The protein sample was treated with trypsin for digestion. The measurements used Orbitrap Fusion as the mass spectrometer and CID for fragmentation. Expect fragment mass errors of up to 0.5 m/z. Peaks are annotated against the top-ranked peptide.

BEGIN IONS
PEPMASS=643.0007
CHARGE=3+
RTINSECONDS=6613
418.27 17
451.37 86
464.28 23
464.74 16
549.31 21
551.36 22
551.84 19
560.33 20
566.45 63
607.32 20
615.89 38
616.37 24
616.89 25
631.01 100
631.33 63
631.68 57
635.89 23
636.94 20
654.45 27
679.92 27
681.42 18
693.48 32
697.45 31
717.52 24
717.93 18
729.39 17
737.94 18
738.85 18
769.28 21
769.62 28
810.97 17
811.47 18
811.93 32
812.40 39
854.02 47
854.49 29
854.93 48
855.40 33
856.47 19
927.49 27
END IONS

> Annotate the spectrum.
- 418.27: b(1)
- 451.37: y(1)
- 464.28: b(5)^2
- 549.31: y(2)-17 or b(7)-18^2
- 566.45: y(2)
- 615.89: b(8)^2
- 681.42: b(9)^2
- 693.48: b(3)
- 697.45: y(3)
- 812.40: y(4)
- 927.49: b(5)

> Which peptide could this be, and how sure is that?
(itraq8)-LFQYASTDMDK(itraq8)
Conf.: 0.99